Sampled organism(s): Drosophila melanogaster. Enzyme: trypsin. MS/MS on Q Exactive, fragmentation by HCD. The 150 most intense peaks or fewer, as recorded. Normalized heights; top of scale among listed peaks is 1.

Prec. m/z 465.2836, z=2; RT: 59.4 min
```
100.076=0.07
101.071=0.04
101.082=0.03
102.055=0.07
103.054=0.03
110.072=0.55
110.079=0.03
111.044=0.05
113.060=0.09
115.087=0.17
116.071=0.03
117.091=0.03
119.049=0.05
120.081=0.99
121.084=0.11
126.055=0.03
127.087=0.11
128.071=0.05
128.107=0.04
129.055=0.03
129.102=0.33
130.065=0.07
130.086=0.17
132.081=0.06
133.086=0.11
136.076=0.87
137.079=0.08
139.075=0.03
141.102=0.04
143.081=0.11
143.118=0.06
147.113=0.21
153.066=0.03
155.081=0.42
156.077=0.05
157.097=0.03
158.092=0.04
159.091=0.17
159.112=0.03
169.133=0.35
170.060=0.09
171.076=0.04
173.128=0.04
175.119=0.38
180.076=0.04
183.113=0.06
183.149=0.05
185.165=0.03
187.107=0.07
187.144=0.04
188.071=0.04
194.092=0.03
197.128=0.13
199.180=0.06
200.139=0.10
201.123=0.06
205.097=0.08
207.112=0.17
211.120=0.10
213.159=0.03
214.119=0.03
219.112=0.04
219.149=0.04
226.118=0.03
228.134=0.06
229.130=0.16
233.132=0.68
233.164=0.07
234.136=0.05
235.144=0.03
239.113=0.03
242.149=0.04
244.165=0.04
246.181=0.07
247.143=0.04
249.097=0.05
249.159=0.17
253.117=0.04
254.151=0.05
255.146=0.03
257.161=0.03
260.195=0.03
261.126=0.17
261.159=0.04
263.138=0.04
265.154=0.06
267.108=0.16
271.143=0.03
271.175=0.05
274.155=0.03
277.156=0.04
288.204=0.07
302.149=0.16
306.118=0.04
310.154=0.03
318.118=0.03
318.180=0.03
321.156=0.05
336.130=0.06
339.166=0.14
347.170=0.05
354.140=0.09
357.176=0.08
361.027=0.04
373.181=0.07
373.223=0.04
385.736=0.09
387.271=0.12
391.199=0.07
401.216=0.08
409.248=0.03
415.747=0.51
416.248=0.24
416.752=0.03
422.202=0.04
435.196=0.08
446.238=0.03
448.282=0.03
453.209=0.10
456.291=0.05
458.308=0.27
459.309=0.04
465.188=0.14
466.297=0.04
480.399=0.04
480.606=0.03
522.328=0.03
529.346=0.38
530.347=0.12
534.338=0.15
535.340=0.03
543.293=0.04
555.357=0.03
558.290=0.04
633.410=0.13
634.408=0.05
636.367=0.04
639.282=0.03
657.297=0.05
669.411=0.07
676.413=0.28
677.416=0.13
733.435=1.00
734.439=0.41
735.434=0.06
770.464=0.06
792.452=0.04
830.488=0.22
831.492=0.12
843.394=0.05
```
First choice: VPGFAAVLR [confident, 99%]
Modified residues: none
Elemental formula: C44H72N12O10
Theoretical neutral mass: 928.5494 Da
Matched intensity: 39%
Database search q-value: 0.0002
Protein match: Protein CLEC16A homolog (ema, Q9VEV4)
Position in protein: 866-874
Species: Drosophila melanogaster
Stretches of unproven order: none
Peak labels:
120.081 immonium F
121.084 immonium F iso1
158.092 y1-17
169.133 a2
175.119 y1
197.128 b2
242.149 int. AAV
254.151 b3
271.175 y2-17
288.204 y2
302.149 int. PGF
347.170 int. GFAA
373.223 a4
387.271 y3
401.216 b4
415.747 y8(2+)
416.248 y8(2+) iso1
416.752 y8(2+) iso2
458.308 y4
459.309 y4 iso1
529.346 y5
530.347 y5 iso1
543.293 b6
676.413 y6
677.416 y6 iso1
733.435 y7
734.439 y7 iso1
830.488 y8
831.492 y8 iso1